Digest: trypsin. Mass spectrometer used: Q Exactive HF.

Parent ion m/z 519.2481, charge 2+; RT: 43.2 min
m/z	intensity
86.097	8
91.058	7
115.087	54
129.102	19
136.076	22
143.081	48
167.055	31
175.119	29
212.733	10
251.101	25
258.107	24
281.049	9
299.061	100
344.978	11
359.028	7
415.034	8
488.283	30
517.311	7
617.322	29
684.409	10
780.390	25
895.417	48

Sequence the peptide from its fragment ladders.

Since the precursor at m/z 519.2481 has charge 2+, its neutral mass is 1036.482 Da.

y ladder as read from the C-terminus, with water plus a proton (19.018) as the base:
y1 175.119: +156.101 = R
y ion 488.283: +313.164 = a stretch of undetermined residues
y ion 617.322: +129.039 = E
y ion 780.390: +163.068 = Y
y ion 895.417: +115.027 = D
The whole peptide (MH+) lies 142.07 above the last y ion, matching a gap consistent with A + A

In the b series, reading runs from the N-terminus and begins at a proton (1.007):
b2 143.081: +142.074 = a gap consistent with A + A
b3 258.107: +115.026 = D

Reading, N- to C-terminus: [gap 142.074]DYE[gap 313.164]R (unresolved stretches are given as masses).

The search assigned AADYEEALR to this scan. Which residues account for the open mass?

AA accounts for the 142.074 gap (calc. 142.074).
EAL accounts for the 313.164 gap (calc. 313.164).
Peptide mass: 1036.483 Da (calculated).

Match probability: 0.99
Assigned peaks: {"immonium L/I": 86.097, "a2": 115.087, "immonium Y": 136.076, "b2": 143.081, "y1": 175.119, "b3": 258.107, "y4": 488.283, "y5": 617.322, "y6": 780.390, "y7": 895.417}